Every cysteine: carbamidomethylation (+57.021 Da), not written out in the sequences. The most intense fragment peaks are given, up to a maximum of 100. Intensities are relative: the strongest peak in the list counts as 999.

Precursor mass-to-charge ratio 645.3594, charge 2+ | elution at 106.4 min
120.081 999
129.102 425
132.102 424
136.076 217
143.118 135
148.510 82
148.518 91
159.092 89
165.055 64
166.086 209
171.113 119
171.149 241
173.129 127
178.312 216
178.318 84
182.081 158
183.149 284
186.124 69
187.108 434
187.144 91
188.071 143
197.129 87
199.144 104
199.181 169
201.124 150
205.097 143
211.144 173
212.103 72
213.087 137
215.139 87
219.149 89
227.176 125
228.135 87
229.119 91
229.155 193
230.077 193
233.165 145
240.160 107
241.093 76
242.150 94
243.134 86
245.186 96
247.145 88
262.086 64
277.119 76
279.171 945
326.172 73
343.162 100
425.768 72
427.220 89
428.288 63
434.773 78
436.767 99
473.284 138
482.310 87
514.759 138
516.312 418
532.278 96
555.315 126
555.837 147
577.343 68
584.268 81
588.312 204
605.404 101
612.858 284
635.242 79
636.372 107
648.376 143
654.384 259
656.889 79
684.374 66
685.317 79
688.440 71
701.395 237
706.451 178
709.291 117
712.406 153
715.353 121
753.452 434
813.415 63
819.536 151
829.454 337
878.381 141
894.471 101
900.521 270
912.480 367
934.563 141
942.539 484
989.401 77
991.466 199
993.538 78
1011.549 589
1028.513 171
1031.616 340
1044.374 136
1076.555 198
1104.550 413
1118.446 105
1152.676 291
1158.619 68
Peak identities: 132.102 is y_1 +L | 279.171 is y_2 +F | 605.404 is y_5 +KVV | 706.451 is y_6 +T | 819.536 is y_7 +L | 934.563 is y_8 +N[+0.9840] | 1031.616 is y_9 +P | 516.312 is y_9++ | 584.268 is b_6 | 685.317 is b_7 +T | 813.415 is b_8 +K | 912.480 is b_9 +V | 1011.549 is b_10 +V | 1158.619 is b_11 +F | 688.440 is y_6-H2O | 241.093 is b_3-H2O | 894.471 is b_9-H2O | 993.538 is b_10-H2O | 326.172 is int(PN[+0.9840]L) | 427.220 is int(PN[+0.9840]LT) | 428.288 is int(TKVV) | 555.315 is int(PN[+0.9840]LTK) | 654.384 is int(PN[+0.9840]LTKV) | 120.081 is imm(F)
Proposed sequence: GSNPN[+0.9840]LTKVVFL, very high
Modifications: deamidation on N5
Calculated monoisotopic mass: 1288.7027 Da
Precursor error: +1.2 ppm
Matched intensity: 33%
Bond coverage: 9 of 11
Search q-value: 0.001
Taxon: Homo sapiens
Residues the ladder does not order: G1-N3

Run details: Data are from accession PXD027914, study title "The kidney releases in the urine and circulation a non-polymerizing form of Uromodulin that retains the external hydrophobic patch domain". Source organism: Homo sapiens. Sample details: method: Orbitrap Fusion Lumos, chymotrypsin digest, EThcD. Digestion enzyme: chymotrypsin. Ions fragmented via HCD.